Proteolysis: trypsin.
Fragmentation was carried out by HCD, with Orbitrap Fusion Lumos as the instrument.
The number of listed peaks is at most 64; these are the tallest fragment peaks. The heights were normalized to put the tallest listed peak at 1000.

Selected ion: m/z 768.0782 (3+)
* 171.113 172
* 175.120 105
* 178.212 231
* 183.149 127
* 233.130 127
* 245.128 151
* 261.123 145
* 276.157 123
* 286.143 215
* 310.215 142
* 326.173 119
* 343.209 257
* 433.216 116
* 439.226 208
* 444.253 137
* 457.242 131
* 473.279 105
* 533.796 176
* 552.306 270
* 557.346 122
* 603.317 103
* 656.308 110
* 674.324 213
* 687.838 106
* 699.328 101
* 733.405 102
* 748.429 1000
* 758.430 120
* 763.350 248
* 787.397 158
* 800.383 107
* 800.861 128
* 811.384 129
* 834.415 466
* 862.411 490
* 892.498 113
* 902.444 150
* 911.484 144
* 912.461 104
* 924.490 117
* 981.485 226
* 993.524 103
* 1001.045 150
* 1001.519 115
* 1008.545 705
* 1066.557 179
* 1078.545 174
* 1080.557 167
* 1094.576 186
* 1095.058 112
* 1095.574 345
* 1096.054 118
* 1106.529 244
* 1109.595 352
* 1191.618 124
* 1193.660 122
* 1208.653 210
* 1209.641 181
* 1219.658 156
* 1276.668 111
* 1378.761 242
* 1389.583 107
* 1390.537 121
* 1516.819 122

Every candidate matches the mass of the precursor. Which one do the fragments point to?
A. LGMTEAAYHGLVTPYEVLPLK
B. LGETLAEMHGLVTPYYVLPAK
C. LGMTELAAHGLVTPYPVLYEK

C, sequence LGMTELAAHGLVTPYPVLYEK. Compare the matched b and y ions: 6 for A, 4 for B and 17 for C.

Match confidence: 99%
Interpreted peaks: 171.113: b2; 233.130: int. PY-CO; 261.123: int. PY; 276.157: y2; 310.215: int. PVL; 439.226: y3; 473.279: int. YPVL; 552.306: y4; 748.429: y6; 787.397: b8; 911.484: y7; 981.485: b10; 1001.045: y18^2; 1008.545: y8; 1066.557: y19^2; 1078.545: b20^2; 1094.576: b11; 1095.058: y20^2; 1109.595: y9; 1191.618: y10-NH3; 1208.653: y10; 1276.668: b13-H2O; 1378.761: y12